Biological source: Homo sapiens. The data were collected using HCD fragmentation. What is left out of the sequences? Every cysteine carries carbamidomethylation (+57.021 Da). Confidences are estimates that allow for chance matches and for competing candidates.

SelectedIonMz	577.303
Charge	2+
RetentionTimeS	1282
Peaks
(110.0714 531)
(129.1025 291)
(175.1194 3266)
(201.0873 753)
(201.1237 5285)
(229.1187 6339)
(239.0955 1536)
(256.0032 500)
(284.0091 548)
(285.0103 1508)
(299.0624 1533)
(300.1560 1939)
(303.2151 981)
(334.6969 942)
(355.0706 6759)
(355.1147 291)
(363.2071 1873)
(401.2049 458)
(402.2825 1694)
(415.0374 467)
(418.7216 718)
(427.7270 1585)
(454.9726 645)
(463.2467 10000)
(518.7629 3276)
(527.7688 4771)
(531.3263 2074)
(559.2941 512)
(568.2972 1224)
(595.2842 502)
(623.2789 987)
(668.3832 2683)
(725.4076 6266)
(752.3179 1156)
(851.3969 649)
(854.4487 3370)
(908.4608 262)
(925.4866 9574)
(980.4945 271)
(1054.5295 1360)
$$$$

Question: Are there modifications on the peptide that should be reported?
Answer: No.

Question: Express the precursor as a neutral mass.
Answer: With 1.00728 as the proton mass, (m/z − 1.00728) × 2 = 1152.591 Da.

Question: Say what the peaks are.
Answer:
mz,ion
175.1194,y1
303.2151,y2
402.2825,y3
531.3263,y4
668.3832,y5
334.6969,y5(2+)
725.4076,y6
363.2071,y6(2+)
854.4487,y7
427.7270,y7(2+)
925.4866,y8
463.2467,y8(2+)
1054.5295,y9
527.7688,y9(2+)
229.1187,b2
300.1560,b3
623.2789,b6
752.3179,b7
851.3969,b8
418.7216,y7-H2O(2+)
908.4608,y8-NH3
518.7629,y9-H2O(2+)
201.1237,a2
595.2842,a6
568.2972,parent-H2O(2+)
201.0873,int(EA)
110.0714,immonium H

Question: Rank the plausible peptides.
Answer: VEAEGHEVKR (very strong, 99%)

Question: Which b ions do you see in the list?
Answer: b2, b3, b6, b7 and b8.

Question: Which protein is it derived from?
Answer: Serine/threonine-protein phosphatase 4 regulatory subunit 2 (PPP4R2, Q9NY27), residues 238 to 247.

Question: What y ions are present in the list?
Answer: y1, y2, y3, y4, y5, y6, y7, y8 and y9.

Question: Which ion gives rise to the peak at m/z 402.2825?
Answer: m/z 402.2825 represents y3, namely the last 3 residues (VKR), charge 1+.